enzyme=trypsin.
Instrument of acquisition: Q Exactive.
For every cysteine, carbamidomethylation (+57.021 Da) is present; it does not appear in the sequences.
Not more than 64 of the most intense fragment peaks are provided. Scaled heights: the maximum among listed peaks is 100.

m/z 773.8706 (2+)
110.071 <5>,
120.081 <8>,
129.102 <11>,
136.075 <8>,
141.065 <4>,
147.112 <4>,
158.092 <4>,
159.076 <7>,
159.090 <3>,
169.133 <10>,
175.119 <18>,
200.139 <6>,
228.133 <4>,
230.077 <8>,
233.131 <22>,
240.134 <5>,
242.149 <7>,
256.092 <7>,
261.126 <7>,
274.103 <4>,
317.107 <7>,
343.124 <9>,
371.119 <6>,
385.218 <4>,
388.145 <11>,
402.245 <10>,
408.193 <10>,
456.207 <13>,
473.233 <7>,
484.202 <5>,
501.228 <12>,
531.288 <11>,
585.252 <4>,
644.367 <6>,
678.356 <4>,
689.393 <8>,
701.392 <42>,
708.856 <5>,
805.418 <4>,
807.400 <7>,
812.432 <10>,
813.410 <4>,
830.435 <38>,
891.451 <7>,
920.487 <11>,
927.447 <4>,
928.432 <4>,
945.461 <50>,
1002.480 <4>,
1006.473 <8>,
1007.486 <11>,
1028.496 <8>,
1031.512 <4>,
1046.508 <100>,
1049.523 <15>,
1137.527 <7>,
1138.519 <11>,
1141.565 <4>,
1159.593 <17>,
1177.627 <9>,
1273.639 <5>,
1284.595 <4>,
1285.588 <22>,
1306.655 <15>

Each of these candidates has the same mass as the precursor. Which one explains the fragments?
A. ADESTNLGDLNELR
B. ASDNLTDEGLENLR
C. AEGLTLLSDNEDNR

B, that is, ASDNLTDEGLENLR. The b and y ion matches total 3 for A, 15 for B and 1 for C.

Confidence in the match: secure, 99%
Fragment ions:
141.065 → b2-H2O
158.092 → y1-NH3
159.076 → b2
175.119 → y1
200.139 → NL-CO internal
228.133 → NL internal
230.077 → DN internal
256.092 → b3-H2O
274.103 → b3
317.107 → SDN internal
371.119 → b4-NH3
385.218 → y3-NH3
388.145 → b4
402.245 → y3
473.233 → y8²⁺
484.202 → b5-NH3
501.228 → b5
531.288 → y4
585.252 → b6-NH3
644.367 → y5
701.392 → y6
813.410 → y7-NH3
830.435 → y7
927.447 → y8-H2O
928.432 → y8-NH3
945.461 → y8
1028.496 → y9-H2O
1046.508 → y9
1159.593 → y10
1273.639 → y11
Probable second peptide in the scan: IQEKELEQVFER, charge 2, m/z 774.40; its peaks: b2 242.149, y5 678.356, y6 807.400, y7 920.487, y8 1049.523, y10 1306.655